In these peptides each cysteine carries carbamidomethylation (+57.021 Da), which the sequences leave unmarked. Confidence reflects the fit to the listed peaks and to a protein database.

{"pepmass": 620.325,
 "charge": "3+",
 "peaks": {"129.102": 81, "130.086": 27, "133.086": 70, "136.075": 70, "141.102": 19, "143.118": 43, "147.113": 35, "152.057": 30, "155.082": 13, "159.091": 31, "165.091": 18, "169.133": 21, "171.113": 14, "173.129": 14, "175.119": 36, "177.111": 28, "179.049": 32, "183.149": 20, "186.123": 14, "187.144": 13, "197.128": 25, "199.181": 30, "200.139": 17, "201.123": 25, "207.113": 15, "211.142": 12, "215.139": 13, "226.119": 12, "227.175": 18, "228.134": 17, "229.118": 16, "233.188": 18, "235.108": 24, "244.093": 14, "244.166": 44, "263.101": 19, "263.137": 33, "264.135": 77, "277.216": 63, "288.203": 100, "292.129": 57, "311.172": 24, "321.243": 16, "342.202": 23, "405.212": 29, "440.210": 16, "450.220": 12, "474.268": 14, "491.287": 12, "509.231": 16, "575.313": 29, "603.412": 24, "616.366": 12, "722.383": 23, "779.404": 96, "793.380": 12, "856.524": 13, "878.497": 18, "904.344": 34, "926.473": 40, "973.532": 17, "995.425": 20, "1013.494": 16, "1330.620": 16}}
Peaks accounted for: 147.113 y1 +K, 244.166 y2 +P, 616.366 y6, 904.344 b9, 1330.620 b13, 129.102 y1-H2O, 130.086 y1-NH3, 509.231 b6-NH3
Call: GNPSGIQPDLLISLTAPK with a calcium ion in place of two protons (+37.947 Da) (unlocalised)
Estimated probability: 40%
Precursor neutral mass: 1857.953 Da

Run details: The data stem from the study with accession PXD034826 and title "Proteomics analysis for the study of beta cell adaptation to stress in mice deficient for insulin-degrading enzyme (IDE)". Sample source (organism): Mus musculus. The sample: strain: NOD; material: pancreatic islets. Digest: trypsin. Mass spectrometer used: timsTOF. Processing: isotope clusters collapsed and converted to charge 1; other peaks left as measured.